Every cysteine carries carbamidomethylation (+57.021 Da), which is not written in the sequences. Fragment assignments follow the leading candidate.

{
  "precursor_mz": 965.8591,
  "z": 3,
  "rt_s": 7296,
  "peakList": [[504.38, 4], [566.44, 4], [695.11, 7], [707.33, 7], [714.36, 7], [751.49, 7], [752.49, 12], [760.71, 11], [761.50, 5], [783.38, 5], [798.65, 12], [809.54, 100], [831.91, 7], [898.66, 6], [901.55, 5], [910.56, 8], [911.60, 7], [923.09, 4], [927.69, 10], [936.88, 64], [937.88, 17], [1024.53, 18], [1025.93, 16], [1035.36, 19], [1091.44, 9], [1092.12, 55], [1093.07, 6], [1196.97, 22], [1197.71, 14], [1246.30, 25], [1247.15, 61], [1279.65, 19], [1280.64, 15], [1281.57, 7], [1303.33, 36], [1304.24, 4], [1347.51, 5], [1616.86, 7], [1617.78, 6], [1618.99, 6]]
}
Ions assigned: 936.88 [b17^2] | 1246.30 [b23^2] | 1196.97 [b22^2] | 1279.65 [y13] | 1024.53 [y10] | 1025.93 [b19-H2O^2 or b19-NH3^2] | 1280.64 [y13 isotope] | 1197.71 [a11] | 760.71 [b21^3] | 927.69 [b17-H2O^2 or y9] | 1091.44 [b20^2] | 910.56 [b8] | 695.11 [b12^2] | 751.49 [b13^2] | 1616.86 [b14] | 714.36 [y7] | 1617.78 [b14 isotope]
Possible sequences:
#1 GRDLKVQIPFAYLDPSAPVNPIVLSGE - very likely
PTMs: none
Mass error: +0.4 ppm
Share of listed intensity explained: 40%
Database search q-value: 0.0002
Source protein: Vigilin 1 (vgl1, O59810)
Organism: Schizosaccharomyces pombe
Observed mass: 2894.555 Da
Order not fixed by the main ion series: G1-I8, P9-Y12, P15-A17, P18-N20, L24-E27

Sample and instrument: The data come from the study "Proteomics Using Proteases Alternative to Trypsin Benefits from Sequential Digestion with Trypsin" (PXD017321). The sample under study is from Schizosaccharomyces pombe OY26. Experimental condition: strain: oy26; material: whole cell lysate; extract: in-gel digest with GluC. The peptides result from digestion with Glu-C. How were the spectra acquired? On LTQ Orbitrap Elite, using CID. Low-resolution MS/MS; allow 0.5 m/z on fragment masses.